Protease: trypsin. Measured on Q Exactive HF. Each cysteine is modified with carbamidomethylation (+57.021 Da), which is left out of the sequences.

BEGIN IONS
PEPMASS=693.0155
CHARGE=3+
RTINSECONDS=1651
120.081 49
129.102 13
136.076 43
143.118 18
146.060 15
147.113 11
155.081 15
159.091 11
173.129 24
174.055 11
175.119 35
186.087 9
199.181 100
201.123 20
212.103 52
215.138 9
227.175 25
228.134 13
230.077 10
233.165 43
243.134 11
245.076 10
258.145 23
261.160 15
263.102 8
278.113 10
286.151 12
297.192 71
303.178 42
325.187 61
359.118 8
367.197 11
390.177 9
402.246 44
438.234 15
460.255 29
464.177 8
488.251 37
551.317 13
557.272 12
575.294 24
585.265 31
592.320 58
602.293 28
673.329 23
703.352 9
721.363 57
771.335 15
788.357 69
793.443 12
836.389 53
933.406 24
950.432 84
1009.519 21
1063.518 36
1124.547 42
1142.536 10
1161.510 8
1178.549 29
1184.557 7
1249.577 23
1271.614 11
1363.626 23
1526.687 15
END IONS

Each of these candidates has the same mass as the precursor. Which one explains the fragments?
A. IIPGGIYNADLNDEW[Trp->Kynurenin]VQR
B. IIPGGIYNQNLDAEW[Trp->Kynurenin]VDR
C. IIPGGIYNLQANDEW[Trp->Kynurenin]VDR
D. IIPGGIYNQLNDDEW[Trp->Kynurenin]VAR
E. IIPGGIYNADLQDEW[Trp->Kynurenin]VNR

A: IIPGGIYNADLNDEW[Trp->Kynurenin]VQR. Matched b and y ions per candidate: 13 for A, 5 for B, 5 for C, 5 for D and 8 for E.

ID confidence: 0.90
Fragment annotation: 136.076 (immonium Y), 155.081 (int PG), 159.091 (immonium W), 175.119 (y1), 186.087 (int NA), 199.181 (a2), 212.103 (int PGG), 227.175 (b2), 228.134 (int LN), 230.077 (int ND), 245.076 (int DE), 278.113 (int YN), 286.151 (y2-17), 303.178 (y2), 325.187 (int IPGG), 359.118 (int NDE), 402.246 (y3), 464.177 (int YNAD), 488.251 (int PGGIY), 575.294 (y4-17), 592.320 (y4), 602.293 (int PGGIYN), 703.352 (y5-18), 721.363 (y5), 836.389 (y6), 933.406 (y7-17), 950.432 (y7), 1063.518 (y8), 1161.510 (y9-17), 1178.549 (y9), 1249.577 (y10), 1363.626 (y11), 1526.687 (y12)